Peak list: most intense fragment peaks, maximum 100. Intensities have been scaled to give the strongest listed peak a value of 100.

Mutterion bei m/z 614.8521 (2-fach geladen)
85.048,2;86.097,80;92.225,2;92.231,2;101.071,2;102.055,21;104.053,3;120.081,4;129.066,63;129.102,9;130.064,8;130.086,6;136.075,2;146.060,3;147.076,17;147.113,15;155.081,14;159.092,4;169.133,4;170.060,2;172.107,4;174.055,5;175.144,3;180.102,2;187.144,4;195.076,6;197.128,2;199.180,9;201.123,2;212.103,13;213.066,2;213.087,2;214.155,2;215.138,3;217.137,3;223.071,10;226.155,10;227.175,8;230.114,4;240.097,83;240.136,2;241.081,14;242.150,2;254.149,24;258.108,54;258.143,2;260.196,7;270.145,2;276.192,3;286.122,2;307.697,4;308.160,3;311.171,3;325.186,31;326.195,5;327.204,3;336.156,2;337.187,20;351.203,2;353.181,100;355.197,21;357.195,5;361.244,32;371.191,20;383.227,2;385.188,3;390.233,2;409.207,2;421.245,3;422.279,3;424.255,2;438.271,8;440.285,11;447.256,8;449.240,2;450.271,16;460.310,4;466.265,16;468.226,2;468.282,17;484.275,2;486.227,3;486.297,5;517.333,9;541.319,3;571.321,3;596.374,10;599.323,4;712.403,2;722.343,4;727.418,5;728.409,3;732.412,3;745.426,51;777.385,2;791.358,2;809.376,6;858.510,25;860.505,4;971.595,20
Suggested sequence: EQLLMPGVTLK
Match probability: 99%
Modifications: none
Formula: C55H97N13O16S
Mass error: -0.0 ppm
Explained intensity: 68%
Backbone bonds with an ion: 9 of 10
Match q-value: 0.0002
Source protein: Larval serum protein 1 alpha chain (Lsp1alpha, P11995)
Location: 536-546
Protein's organism: Drosophila melanogaster
Peak annotations: y1 at 147.113 | y2 at 260.196 | y3 at 361.244 | y4 at 460.310 | y5 at 517.333 | y6²⁺ at 307.697 | y7 at 745.426 | y8 at 858.510 | y9 at 971.595 | y9²⁺ at 486.297 | b2 at 258.108 | b3 at 371.191 | b4 at 484.275 | y1-H2O at 129.102 | y1-NH3 at 130.086 | y6-H2O at 596.374 | y7-H2O at 727.418 | y8-NH3²⁺ at 421.245 | y10-H2O²⁺ at 541.319 | b2-H2O at 240.097 | b2-NH3 at 241.081 | b3-H2O at 353.181 | b4-H2O at 466.265 | a1 at 102.055 | a2 at 230.114 | PG internal at 155.081 | TL-CO internal at 187.144 | TL-H2O internal at 197.128 | LL-CO internal at 199.180 | VT internal at 201.123 | QL-CO internal at 214.155 | TL internal at 215.138 | LL internal at 227.175 | QL internal at 242.150 | PGV internal at 254.149 | GVT internal at 258.143 | MPG internal at 286.122 | PGVT internal at 355.197 | MPGV internal at 385.188 | PGVTL internal at 468.282 | Imm-L/I at 86.097 | Imm-Q at 101.071 | Imm-M at 104.053

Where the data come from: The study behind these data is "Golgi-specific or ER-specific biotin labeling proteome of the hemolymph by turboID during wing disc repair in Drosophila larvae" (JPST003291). In terms of species, the sample is from Drosophila melanogaster. Experimental condition: material: larval hemolymph; genotype: fat body Mgat2-V5-TurboID (Golgi-targeted); treatment: wing disc ablation. The sample was digested using trypsin. Fragment spectra were generated by HCD and measured on Q Exactive.